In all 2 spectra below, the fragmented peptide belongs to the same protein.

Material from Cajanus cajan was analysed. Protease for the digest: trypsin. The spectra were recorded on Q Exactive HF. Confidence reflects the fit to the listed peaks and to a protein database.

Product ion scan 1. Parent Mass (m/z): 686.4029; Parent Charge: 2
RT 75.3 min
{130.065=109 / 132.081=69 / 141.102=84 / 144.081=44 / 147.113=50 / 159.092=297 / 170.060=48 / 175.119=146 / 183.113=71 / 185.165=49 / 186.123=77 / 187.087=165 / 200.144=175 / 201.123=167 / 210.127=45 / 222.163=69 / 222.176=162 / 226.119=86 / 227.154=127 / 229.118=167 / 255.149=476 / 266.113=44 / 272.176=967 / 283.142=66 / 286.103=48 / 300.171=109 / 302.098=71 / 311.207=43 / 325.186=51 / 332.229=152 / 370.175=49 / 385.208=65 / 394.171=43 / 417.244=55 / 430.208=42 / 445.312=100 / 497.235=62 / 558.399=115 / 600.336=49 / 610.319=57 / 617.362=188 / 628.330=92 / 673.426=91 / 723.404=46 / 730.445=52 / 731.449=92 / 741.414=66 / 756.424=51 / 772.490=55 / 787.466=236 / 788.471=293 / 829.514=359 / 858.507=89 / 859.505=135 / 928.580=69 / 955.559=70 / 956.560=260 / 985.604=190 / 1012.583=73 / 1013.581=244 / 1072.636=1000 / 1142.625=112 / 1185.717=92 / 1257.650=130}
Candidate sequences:
1) WISGVGVDLIGKK, probability 99%
Peak annotations: 147.113 is y_1+; 159.092 is imm W; 183.113 is internal IS-H2O; 186.123 is internal GK; 201.123 is internal IS; 229.118 is internal DL; 272.176 is a_2+; 300.171 is b_2+; 332.229 is y_3+; 385.208 is internal GVDL; 445.312 is y_4+; 558.399 is y_5+; 673.426 is y_6+; 772.490 is y_7+; 829.514 is y_8+; 928.580 is y_9+; 985.604 is y_10+; 1072.636 is y_11+; 1185.717 is y_12+

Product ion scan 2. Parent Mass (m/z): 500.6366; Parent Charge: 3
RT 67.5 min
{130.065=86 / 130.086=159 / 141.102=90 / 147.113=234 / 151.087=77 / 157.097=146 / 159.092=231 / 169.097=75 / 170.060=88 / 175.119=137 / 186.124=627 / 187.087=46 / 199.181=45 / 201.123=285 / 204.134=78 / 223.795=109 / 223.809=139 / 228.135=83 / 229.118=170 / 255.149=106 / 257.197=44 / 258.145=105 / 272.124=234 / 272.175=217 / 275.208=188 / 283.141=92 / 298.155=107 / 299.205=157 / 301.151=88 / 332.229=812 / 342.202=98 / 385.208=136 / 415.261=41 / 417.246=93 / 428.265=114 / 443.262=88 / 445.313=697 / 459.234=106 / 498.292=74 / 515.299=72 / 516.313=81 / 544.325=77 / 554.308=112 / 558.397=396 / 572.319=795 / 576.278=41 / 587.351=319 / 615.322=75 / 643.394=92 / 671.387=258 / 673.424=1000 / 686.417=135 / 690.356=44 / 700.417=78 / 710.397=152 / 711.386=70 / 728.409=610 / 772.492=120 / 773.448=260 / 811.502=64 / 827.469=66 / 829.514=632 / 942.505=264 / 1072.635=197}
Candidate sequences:
1) KWISGVGVDLIGKK, probability 99%
Peak annotations: 130.086 is y_1-NH3+; 147.113 is y_1+; 157.097 is internal GV; 159.092 is imm W; 186.124 is internal GK; 201.123 is internal IS; 229.118 is internal DL; 257.197 is y_2-H2O+; 258.145 is internal ISG; 272.124 is internal GVD; 275.208 is y_2+; 298.155 is b_2-NH3+; 299.205 is internal IGK; 301.151 is internal SGVG; 332.229 is y_3+; 342.202 is internal DLI; 385.208 is internal GVDL; 415.261 is y_8++; 428.265 is b_3+; 445.313 is y_4+; 515.299 is b_4+; 544.325 is a_5+; 554.308 is b_5-H2O+; 558.397 is y_5+; 572.319 is b_5+; 643.394 is a_6+; 671.387 is b_6+; 673.424 is y_6+; 700.417 is a_7+; 710.397 is b_7-H2O+; 711.386 is b_7-NH3+; 728.409 is b_7+; 772.492 is y_7+; 811.502 is y_8-H2O+; 827.469 is b_8+; 829.514 is y_8+; 942.505 is b_9+; 1072.635 is y_11+

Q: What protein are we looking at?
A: Ribulose bisphosphate carboxylase/oxygenase activase, chloroplastic (KK1_029791, A0A151S137).

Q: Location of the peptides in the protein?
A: KWISGVGVDLIGKK (347-360), WISGVGVDLIGKK (348-360).

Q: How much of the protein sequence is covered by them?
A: 14 of 462 residues, which is 3%.